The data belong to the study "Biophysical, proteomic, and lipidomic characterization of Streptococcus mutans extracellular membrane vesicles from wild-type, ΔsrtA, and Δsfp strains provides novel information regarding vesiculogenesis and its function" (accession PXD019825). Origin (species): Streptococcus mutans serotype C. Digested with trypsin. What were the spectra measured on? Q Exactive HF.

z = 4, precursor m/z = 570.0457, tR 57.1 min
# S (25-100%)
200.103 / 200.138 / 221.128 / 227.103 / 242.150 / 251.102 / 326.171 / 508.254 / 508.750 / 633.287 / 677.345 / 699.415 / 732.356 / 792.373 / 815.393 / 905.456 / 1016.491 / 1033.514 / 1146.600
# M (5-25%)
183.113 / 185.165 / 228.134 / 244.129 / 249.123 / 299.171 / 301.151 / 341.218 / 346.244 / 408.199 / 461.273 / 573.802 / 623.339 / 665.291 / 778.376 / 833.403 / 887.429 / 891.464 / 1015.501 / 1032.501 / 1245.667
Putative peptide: DYKPEVTAQVIQLDSEDKAK
P(correct): 99%
Other candidates: none close
Precursor error: +0.0 ppm
Explained intensity: 85%
Backbone bonds with an ion: 11 of 19
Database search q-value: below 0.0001
From protein: Foldase protein PrsA (prsA, Q8CVC6)
Position in protein: 142-161
Species: Streptococcus mutans
Observed mass: 2276.154 Da
Peak assignments: 346.24 = y3 | 461.27 = y4 | 677.35 = y6 | 792.37 = y7 | 905.46 = y8 | 1033.51 = y9 | 1146.60 = y10 | 573.80 = y10++ | 1245.67 = y11 | 623.34 = y11++ | 633.29 = b5 | 732.36 = b6 | 833.40 = b7 | 1032.50 = b9 | 200.14 = y2-H2O | 1015.50 = y9-H2O | 1016.49 = y9-NH3 | 508.25 = y9-H2O++ | 508.75 = y9-NH3++ | 815.39 = b7-H2O | 408.20 = b7-H2O++ | 251.10 = a2 | 200.10 = internal AQ | 227.10 = internal PE | 228.13 = internal QV | 242.15 = internal IQ | 244.13 = internal DK | 299.17 = internal AQV | 301.15 = internal TAQ | 326.17 = internal PEV | 341.22 = internal QVI